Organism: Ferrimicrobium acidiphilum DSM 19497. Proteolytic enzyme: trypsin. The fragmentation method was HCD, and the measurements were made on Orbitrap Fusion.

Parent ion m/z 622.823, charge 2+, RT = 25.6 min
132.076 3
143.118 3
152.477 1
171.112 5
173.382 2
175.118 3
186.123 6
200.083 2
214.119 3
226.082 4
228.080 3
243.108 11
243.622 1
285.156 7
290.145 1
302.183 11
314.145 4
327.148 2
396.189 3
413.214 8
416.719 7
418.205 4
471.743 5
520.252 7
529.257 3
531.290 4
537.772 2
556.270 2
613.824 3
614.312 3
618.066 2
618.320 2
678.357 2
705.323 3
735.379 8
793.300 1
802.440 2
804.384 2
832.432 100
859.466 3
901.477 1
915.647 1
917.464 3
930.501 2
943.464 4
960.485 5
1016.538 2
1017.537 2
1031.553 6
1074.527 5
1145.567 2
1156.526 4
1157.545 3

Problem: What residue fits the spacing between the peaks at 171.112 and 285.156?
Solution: The two peaks differ by 114.044; this matches asparagine (N), residue mass 114.043.

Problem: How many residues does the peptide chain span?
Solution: 11 amino acid residues.

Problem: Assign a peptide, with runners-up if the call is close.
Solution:
1. VANQPGFLQDR 99%

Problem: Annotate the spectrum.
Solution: 832.432 y7 | 243.108 int(NQ) | 735.379 y6 | 413.214 b4 | 285.156 b3 | 416.719 y7++ | 1074.527 y9 | 471.743 y8-H2O++ | 960.485 y8 | 171.112 b2 | 943.464 y8-NH3 | 531.290 y4 | 418.205 y3 | 314.145 int(ANQ) | 175.118 y1 | 614.312 precursor-NH3++ | 613.824 precursor-H2O++ | 143.118 a2 | 396.189 b4-NH3 | 529.257 y9-NH3++ | 678.357 y5 | 537.772 y9++ | 1145.567 y10 | 290.145 y2

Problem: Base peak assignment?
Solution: The peak at m/z 832.432 belongs to y7, i.e. the last 7 residues (PGFLQDR), charge 1+.